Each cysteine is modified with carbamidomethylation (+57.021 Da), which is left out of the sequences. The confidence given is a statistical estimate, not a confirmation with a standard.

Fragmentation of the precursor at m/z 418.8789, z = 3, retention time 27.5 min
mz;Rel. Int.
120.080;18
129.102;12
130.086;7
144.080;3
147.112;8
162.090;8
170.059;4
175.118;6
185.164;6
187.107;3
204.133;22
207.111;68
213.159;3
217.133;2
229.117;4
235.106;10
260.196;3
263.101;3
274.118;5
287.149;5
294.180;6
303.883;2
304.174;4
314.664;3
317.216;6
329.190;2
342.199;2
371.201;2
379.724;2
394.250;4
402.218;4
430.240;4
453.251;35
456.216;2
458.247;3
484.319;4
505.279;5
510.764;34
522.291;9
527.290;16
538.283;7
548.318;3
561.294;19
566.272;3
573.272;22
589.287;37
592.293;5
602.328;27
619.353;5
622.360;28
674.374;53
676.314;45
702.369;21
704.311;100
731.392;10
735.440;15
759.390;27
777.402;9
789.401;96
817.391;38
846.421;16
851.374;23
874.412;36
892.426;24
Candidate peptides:
* SFDFRPGMIGK (confidence 99%)
Mods: none; Elemental formula: C57H87N15O15S; Calculated monoisotopic mass: 1253.6227 Da; Precursor error: -6.2 ppm; Intensity explained: 26%; Cleavages seen: 7 of 10; From protein: S-adenosylmethionine synthase (PPAR00522_LOCUS7771, A0A7S0YBR9); Precursor neutral mass: 1253.615 Da
Annotated peaks: 207.111 a2; 453.251 y8++; 510.764 y9++; 602.328 y6; 204.133 y2; 120.080 immonium F; 129.102 y1-H2O; 235.106 b2; 147.112 y1; 130.086 y1-NH3; 317.216 y3; 505.279 y5; 566.272 internal-FDFR; 458.247 internal-FRPG; 187.107 y2-NH3; 371.201 y7-NH3++

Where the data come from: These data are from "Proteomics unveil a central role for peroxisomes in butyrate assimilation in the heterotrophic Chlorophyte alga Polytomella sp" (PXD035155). Source species: Polytomella sp. SAG 198.80. Sample conditions: strain: SAG 198.80; material: cells; medium: HAP medium with acetate (1 gC/L); time: exponential growth phase. Protein cleavage by trypsin. MS instrument: Q Exactive HF.